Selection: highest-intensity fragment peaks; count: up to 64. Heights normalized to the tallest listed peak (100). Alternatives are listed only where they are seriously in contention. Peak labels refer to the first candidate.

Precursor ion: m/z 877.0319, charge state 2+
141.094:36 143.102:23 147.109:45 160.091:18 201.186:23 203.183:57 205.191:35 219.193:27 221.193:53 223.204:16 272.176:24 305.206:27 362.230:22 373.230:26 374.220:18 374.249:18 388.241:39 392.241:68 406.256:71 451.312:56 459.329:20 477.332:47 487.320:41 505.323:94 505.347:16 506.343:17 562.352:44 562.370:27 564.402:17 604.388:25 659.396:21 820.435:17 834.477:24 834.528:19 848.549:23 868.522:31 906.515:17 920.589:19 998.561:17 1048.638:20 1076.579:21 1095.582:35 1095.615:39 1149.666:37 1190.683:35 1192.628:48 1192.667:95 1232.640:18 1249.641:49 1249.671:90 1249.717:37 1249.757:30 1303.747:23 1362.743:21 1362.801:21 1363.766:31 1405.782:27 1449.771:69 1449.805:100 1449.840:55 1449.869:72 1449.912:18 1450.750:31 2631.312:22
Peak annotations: b1 = 406.26, y1 = 451.31, a2 = 477.33, b2-H2O = 487.32, b2 = 505.32, y2 = 564.40, b3 = 604.39, b5 = 834.48, y5 = 848.55, prec-NH3++ = 868.52, b8 = 1076.58, y8 = 1149.67
Sequence: (+304.21)-TVVTEAGNLLK(+304.21)
Confidence in the match: firm, 99%
Alternatives: none in contention
Chemical formula: C64[13C]14H137N19[15N]2O23
Precursor error: -6.5 ppm
Intensity explained: 21%
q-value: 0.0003
Organism: Mus musculus
Precursor neutral mass: 1752.049 Da
Residues the ladder does not order: T4-E5, G7-N8

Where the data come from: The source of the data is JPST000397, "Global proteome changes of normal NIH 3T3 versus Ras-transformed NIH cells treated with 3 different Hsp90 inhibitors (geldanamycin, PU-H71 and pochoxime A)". Sample organism: Mus musculus. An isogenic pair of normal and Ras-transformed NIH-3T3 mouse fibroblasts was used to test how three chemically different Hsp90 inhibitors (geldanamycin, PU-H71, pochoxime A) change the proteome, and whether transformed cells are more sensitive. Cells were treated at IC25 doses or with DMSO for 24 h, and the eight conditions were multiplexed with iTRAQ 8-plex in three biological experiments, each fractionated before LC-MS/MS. Experimental condition: material: cultured fibroblast cells; time: 24 h treatment; medium: DMEM with 10% fetal bovine serum; mixed in run: normal NIH-3T3 and Ras-transformed NIH-3T3 cells treated with vehicle (DMSO), geldanamycin, PU-H71 or pochoxime A. Digestion: trypsin. The peptides were measured on TripleTOF 5600.